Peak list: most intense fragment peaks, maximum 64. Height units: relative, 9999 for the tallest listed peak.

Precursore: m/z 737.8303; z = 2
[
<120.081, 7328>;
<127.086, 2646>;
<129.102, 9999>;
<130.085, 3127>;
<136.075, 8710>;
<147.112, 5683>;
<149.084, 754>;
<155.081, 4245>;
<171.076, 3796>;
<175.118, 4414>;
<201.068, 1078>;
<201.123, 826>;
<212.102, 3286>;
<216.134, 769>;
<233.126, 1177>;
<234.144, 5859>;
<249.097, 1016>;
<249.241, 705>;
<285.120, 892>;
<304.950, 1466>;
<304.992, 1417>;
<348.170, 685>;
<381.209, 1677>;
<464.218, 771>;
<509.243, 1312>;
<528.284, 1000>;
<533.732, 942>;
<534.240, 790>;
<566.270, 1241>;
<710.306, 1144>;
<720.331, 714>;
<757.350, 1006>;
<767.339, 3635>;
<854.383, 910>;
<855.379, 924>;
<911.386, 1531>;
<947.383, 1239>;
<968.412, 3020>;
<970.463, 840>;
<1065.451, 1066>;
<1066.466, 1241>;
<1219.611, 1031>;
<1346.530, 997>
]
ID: KDC[Carbamidomethyl]TNVNDFFSK
Match probability: 99%
Alternative assignments: none in contention
Elemental formula: C63H95N17O22S
Theoretical neutral mass: 1473.6558 Da
Precursor error: -6.6 ppm
Matched intensity: 40%
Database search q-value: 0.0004
Protein's organism: Mus musculus
Measured neutral mass: 1473.646 Da
Fragment ions: y1-H2O (129.102), immonium F (120.081), y2 (234.144), y1 (147.112), y1-NH3 (130.085), y3 (381.209), b8 (947.383), y6 (757.350), y4 (528.284), y8 (970.463), a2 (216.134)

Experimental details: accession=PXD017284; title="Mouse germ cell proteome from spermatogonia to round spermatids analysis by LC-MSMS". Source species: Mus musculus. Sample details: material: male germ cells; fraction: fraction 2. Proteins were digested with trypsin. Acquisition: HCD on Q Exactive HF.